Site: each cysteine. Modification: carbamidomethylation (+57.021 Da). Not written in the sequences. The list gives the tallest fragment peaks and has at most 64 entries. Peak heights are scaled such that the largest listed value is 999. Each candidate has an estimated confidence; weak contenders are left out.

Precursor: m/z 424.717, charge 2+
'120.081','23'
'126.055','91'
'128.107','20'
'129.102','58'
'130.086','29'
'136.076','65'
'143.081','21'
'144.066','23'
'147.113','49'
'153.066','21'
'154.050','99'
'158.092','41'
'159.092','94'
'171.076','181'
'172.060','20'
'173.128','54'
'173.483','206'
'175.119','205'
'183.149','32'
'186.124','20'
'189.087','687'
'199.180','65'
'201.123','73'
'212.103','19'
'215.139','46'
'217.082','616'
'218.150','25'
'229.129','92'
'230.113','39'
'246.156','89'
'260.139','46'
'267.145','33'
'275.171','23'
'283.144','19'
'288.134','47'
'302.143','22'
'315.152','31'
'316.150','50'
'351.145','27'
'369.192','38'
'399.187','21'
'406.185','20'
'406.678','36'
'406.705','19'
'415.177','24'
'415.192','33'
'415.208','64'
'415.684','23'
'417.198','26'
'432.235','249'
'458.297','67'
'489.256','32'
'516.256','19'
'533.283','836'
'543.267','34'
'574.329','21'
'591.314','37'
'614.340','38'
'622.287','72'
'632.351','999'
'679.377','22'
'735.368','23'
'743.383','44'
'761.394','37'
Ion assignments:
632.35  y5
533.28  y4
189.09  a2
217.08  b2
432.24  y3
175.12  y1
159.09  Imm-W
229.13  y2-NH3
246.16  y2
201.12  int(VT)
415.21  y3-NH3
173.13  int(VT-CO)
316.15  b3
288.13  int(TW)
260.14  int(TW-CO)
743.38  y6-H2O
158.09  y1-NH3
614.34  y5-H2O
761.39  y6
267.15  y4^2
417.20  b4
399.19  b4-H2O
516.26  y4-NH3
Candidate sequences:
1) SEVTWAR	confident
Formula: C37H57N11O12
Share of listed intensity explained: 72%
Bonds covered: 6 of 6
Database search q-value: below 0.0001
Protein match: S1 motif domain-containing protein (CHLRE_03g148950v5, A8J2S3)
Location: 208-214
Organism: Chlamydomonas reinhardtii
Neutral mass: 847.419 Da

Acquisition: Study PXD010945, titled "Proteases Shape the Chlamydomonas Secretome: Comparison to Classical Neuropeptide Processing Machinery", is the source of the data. This one is from Chlamydomonas reinhardtii. The sample: material: soluble secretome of mating gametes; extract: SDS-PAGE gel slice, tryptic digest. The enzyme used for digestion was trypsin. The peptide ions were fragmented by HCD; the mass spectrometer was Orbitrap Fusion.